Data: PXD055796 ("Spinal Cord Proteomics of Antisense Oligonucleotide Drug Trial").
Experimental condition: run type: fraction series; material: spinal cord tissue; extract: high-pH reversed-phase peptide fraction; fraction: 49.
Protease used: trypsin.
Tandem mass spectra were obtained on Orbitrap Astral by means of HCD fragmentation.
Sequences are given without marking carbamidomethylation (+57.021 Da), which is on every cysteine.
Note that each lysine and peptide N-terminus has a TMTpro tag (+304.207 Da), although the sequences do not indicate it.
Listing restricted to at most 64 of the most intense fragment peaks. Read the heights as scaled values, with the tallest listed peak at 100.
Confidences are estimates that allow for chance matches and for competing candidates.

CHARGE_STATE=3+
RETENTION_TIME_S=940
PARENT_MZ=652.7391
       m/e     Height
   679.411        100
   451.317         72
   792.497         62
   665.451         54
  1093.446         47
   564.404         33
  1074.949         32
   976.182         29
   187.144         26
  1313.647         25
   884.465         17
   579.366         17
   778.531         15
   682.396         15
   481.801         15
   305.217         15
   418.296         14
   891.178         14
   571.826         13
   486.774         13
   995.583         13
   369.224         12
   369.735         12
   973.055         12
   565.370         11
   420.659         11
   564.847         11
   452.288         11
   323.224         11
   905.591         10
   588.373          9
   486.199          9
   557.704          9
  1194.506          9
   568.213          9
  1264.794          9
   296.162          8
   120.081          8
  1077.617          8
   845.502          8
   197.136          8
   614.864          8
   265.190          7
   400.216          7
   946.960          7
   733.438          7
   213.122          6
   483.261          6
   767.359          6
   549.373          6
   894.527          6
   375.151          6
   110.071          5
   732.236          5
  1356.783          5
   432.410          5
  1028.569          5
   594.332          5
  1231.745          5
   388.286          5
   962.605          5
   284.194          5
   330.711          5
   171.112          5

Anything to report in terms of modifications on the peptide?
No, there is none to report.

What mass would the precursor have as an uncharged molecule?
Result 1955.195 Da; calc: (m/z − 1.00728) × 3.

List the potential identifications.
1. FLNLLGDTITLK: 0.99

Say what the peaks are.
451.317 y_1, 564.404 y_2, 665.451 y_3, 778.531 y_4, 452.288 b_1, 565.370 b_2, 679.411 b_3, 792.497 b_4, 905.591 b_5, 962.605 b_6, 1077.617 b_7, 171.112 internal-LG, 120.081 imm(F), 305.217 tag ion

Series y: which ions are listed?
y1, y2, y3 and y4.

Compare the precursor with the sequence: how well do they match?
Against the calculated m/z of 652.7390, the error is +0.1 ppm.

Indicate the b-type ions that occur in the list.
b1, b2, b3, b4, b5, b6 and b7.